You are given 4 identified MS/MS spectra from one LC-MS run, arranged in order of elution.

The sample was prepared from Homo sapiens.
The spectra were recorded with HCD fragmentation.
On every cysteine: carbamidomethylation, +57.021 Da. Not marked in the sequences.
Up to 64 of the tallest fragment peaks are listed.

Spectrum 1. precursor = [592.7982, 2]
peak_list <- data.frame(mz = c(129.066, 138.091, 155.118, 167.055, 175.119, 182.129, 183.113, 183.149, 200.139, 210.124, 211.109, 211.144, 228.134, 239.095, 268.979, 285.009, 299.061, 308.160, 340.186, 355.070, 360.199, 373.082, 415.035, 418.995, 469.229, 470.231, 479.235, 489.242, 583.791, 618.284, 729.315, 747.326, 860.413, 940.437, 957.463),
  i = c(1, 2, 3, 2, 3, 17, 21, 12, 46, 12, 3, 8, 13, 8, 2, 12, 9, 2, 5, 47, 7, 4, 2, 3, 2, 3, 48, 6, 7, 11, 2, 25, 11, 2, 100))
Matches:
1) QVPLEEEGQR, 0.99
PTMs: none
Species: Homo sapiens
Annotation:
957.463: y8
479.235: y8²⁺
200.139: a2
747.326: y6
228.134: b2
183.149: int PL-CO
210.124: b2-H2O
618.284: y5
860.413: y7
211.144: int PL
583.791: precursor-H2O²⁺
360.199: y3
489.242: y4
340.186: int PLE
470.231: y8-H2O²⁺
211.109: b2-NH3
175.119: y1
940.437: y8-NH3
308.160: b3-NH3
729.315: y6-H2O
469.229: int PLEE

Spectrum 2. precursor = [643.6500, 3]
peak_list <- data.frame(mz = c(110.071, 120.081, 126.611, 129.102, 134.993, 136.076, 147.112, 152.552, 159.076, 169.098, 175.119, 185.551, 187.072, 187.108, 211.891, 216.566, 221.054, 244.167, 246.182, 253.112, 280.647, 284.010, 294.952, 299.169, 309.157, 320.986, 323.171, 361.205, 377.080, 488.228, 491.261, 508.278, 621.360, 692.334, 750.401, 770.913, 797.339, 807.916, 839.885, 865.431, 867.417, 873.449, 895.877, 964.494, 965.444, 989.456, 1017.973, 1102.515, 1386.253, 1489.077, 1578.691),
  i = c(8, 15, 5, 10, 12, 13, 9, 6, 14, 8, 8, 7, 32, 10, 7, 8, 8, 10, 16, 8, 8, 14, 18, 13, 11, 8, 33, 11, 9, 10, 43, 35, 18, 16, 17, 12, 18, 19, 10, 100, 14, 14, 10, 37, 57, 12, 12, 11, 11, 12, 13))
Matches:
1) PAPGPASGGSGEVDELFDVK, 0.90
PTMs: none
Species: Homo sapiens
Annotation:
865.431: y7
965.444: b12
491.261: b6
964.494: y8
508.278: y4
323.171: b4
187.072: int GE
621.360: y5
750.401: y6
692.334: b9
246.182: y2
120.081: imm. F
159.076: int AS
361.205: y3
129.102: y1-H2O
147.112: y1
169.098: b2

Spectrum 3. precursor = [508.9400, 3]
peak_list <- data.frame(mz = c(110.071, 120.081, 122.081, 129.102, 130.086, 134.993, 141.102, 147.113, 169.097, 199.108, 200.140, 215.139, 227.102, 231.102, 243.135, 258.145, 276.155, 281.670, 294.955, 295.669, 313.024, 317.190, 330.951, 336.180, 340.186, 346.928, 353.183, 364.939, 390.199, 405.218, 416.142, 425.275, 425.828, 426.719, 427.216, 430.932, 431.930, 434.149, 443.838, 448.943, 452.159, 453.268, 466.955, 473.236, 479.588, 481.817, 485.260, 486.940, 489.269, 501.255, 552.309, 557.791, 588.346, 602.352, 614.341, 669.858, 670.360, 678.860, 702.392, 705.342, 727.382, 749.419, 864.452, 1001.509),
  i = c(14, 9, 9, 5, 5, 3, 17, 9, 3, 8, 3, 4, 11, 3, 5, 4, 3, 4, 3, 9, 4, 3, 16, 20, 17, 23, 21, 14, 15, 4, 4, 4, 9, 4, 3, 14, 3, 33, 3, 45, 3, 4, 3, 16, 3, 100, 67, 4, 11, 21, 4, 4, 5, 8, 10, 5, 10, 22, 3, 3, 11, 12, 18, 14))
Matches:
1) APELIHDFLVNEK, 0.99
PTMs: none
Species: Homo sapiens
Annotation:
485.260: y12³⁺
678.860: y11²⁺
501.255: y8²⁺
864.452: y7
340.186: int PEL
141.102: a2
390.199: y3
1001.509: y8
110.071: imm. H
749.419: y6
727.382: y12²⁺
489.269: y4
614.341: y10²⁺
120.081: imm. F
147.113: y1
602.352: y5
669.858: y11-H2O²⁺
129.102: y1-H2O
130.086: y1-NH3
258.145: y2-H2O
453.268: int PELI
557.791: y9²⁺
169.097: b2
276.155: y2

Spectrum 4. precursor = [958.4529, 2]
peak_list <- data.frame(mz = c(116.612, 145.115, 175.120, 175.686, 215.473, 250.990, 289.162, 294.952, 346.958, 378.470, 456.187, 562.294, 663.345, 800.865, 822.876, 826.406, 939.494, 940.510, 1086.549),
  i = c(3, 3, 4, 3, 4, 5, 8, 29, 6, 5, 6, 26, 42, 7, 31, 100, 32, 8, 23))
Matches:
1) (ac)-GLWVGDCFIYTSSVNR, 0.90
PTMs: acetylation on the N-terminus
Species: Homo sapiens
Annotation:
826.406: y7
663.345: y6
939.494: y8
562.294: y5
1086.549: y9
289.162: y2
175.120: y1